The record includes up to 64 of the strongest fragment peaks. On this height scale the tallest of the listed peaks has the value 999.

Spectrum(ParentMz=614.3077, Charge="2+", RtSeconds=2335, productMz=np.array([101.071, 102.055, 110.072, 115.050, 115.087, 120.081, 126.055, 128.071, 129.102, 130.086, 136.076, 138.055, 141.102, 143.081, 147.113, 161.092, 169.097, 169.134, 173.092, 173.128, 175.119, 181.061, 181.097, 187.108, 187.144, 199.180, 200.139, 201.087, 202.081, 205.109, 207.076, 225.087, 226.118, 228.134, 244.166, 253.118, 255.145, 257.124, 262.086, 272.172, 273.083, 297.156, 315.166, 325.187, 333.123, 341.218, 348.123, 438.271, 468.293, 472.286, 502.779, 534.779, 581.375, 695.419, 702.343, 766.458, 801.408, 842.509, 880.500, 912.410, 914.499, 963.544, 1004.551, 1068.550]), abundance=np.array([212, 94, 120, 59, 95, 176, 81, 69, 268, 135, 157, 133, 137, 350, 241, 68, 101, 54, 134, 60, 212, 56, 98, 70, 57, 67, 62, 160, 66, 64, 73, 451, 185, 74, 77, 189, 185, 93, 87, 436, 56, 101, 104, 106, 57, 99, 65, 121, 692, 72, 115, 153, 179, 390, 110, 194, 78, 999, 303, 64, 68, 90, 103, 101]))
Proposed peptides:
1. AEM(ox)NANLPVPR (confidence 90%)
Molecular formula: C51H86N16O17S
Calculated monoisotopic mass: 1226.6078 Da
Precursor error: -5.6 ppm
Cleavages seen: 8 of 10
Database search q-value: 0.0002
Protein match: Fascetto (feo, Q9VZ62)
Neutral mass: 1226.601 Da
Fragment assignments:
- 102.055: immonium E
- 173.092: a2+
- 175.119: y1+
- 201.087: b2+
- 255.145: y2-NH3+
- 272.172: y2+
- 325.187: NLP internal
- 333.123: M(ox)NA internal
- 348.123: b3+
- 468.293: y4+
- 581.375: y5+
- 695.419: y6+
- 766.458: y7+
- 880.500: y8+

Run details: The analysed material came from Drosophila melanogaster. The proteins had been digested by trypsin. Fragmentation by HCD; spectra measured on Q Exactive.